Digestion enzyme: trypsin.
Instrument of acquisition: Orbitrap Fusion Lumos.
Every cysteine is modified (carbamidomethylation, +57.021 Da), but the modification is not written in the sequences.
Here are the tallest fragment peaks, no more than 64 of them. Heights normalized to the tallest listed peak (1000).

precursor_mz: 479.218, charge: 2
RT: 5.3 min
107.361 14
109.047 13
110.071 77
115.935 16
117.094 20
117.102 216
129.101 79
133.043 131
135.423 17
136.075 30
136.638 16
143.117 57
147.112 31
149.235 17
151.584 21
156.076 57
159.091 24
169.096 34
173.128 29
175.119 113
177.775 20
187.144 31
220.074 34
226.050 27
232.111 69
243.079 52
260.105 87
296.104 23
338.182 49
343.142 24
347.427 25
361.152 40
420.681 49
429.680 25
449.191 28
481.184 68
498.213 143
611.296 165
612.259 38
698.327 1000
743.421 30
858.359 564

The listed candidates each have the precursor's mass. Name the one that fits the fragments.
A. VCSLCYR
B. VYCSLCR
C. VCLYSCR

Choice A, VCSLCYR. Matched b and y fragment ions: 8 for A, 3 for B and 5 for C.

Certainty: 0.99
Assigned peaks: y1 (175.119), y2 (338.182), y3 (498.213), y4 (611.296), y5 (698.327), y6 (858.359), y6 2+ (429.680), b2 (260.105), y3-NH3 (481.184), y6-H2O 2+ (420.681), a2 (232.111), internal CSL-H2O (343.142), internal CSL (361.152), imm C(cam) (133.043), imm Y (136.075)